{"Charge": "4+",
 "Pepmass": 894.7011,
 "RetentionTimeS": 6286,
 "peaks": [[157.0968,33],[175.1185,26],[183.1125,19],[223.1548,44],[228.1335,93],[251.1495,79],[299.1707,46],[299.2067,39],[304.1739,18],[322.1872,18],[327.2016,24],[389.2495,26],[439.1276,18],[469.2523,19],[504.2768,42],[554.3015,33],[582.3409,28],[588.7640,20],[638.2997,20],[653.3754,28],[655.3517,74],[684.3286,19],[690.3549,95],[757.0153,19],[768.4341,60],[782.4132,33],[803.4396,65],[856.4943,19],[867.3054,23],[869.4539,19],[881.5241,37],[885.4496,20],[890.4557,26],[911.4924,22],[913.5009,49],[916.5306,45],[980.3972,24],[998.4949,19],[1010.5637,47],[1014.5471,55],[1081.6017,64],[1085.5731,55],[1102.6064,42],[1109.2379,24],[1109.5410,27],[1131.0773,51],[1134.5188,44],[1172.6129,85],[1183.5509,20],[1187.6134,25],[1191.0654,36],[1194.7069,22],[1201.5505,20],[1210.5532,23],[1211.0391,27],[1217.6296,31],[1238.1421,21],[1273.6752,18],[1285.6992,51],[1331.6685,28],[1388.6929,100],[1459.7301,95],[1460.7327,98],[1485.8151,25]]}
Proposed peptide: HLAFLAESC(cam)ATLSQEQHSQELLAELLTHLER via the M+1 peak
Posterior probability: 90%
Modified residues: carbamidomethylation on C9; Elemental formula: C155H248N44O51S; Calculated mass: 3573.7886 Da; From protein: FAST kinase domain-containing protein 4 (TBRG4, Q969Z0); Protein's organism: Homo sapiens; Neutral mass: 3574.775 Da (M+1 peak)
Fragment assignments: y1 at 175.1185 | a2 at 223.1548 | b2 at 251.1495 | b3-H2O at 304.1739 | b3 at 322.1872 | b4 at 469.2523 | y4 at 554.3015 | b5 at 582.3409 | b6 at 653.3754 | y5 at 655.3517 | y6 at 768.4341 | b7 at 782.4132 | b8 at 869.4539 | y7 at 881.5241 | y26 3+ at 998.4949 | y8 at 1010.5637 | y17-H2O 2+ at 1014.5471 | y9 at 1081.6017 | y19 2+ at 1131.0773 | b20 2+ at 1134.5188 | b11-H2O at 1183.5509 | y20 2+ at 1187.6134 | b21 2+ at 1191.0654 | y10 at 1194.7069 | b11 at 1201.5505 | y21 2+ at 1238.1421 | y22 2+ at 1273.6752 | y24-NH3 2+ at 1388.6929 | b26 2+ at 1460.7327

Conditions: The specimen is from Homo sapiens. Sample details: strain: NB4; material: cells; medium: RPMI-1640; method: label-free nanoLC-MS/MS, Q Exactive, Top10 HCD. Protein cleavage by trypsin. The experiment used HCD for fragmentation.